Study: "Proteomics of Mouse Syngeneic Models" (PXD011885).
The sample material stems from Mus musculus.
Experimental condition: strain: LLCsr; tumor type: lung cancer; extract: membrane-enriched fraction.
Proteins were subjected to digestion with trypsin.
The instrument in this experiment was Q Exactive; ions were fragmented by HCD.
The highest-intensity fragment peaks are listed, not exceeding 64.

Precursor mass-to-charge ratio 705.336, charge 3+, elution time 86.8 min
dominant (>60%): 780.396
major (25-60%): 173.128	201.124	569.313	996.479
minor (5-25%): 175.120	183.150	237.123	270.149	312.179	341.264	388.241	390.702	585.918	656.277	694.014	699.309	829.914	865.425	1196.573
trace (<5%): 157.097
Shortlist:
1) VTMEC[+57.0215]SPLTVTDPIEEHR | 0.90
Calculated monoisotopic mass: 2112.9820 Da; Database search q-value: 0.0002; From protein: Kinesin-like protein KIF2C (Kif2c, Q922S8); Measured neutral mass: 2112.986 Da
Annotated peaks:
a2+: 173.128
y1+: 175.120
b2+: 201.124
y2+: 312.179
y6++: 390.702
y6+: 780.396
y8+: 996.479
y10+: 1196.573